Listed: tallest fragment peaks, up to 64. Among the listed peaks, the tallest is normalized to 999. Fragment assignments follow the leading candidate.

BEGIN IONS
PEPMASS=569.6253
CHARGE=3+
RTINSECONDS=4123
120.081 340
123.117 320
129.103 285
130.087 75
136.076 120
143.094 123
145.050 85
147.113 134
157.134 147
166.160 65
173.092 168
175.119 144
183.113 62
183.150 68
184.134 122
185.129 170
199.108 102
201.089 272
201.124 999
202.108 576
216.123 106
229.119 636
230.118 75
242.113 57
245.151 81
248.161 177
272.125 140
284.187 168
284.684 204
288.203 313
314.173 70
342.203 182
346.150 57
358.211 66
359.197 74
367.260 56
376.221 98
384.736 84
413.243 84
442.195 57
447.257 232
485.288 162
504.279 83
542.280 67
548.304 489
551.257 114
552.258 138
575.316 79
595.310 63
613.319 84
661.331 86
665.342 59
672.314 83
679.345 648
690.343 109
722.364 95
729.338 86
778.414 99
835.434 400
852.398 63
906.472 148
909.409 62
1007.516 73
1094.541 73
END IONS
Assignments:
a2: 201.124
y6: 679.345
b2: 229.119
y5: 548.304
y8: 835.434
y1-H2O: 129.103
internal AE: 201.089
y4: 447.257
b3: 342.203
y2: 248.161
internal IA: 185.129
internal TA: 173.092
y9: 906.472
internal IA-CO: 157.134
internal AEA: 272.125
y1: 147.113
y7: 778.414
y3: 376.221
y6-H2O: 661.331
b4: 413.243
b6: 613.319
y1-NH3: 130.087
y3-NH3: 359.197
y10: 1007.516
internal IAE: 314.173
b5: 542.280
y3-H2O: 358.211
b6-H2O: 595.310
Proposed peptide: DLIAEASTAGVMTAQTK, almost certain
Theoretical neutral mass: 1705.8557 Da; Share of listed intensity explained: 57%; Backbone bonds with an ion: 15 of 16; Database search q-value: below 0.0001; Species: Ectocarpus siliculosus; Observed mass: 1705.854 Da; Order not fixed by the main ion series: D1-L2

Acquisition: Sampled organism(s): Ectocarpus siliculosus. Sample conditions: strain: Ec32; material: histones from isolated nuclei; extract: acid-extracted histones, SDS-PAGE gel band, protease digest. Protein cleavage by trypsin. Instrument used: Q Exactive HF-X. Fragmentation used: HCD.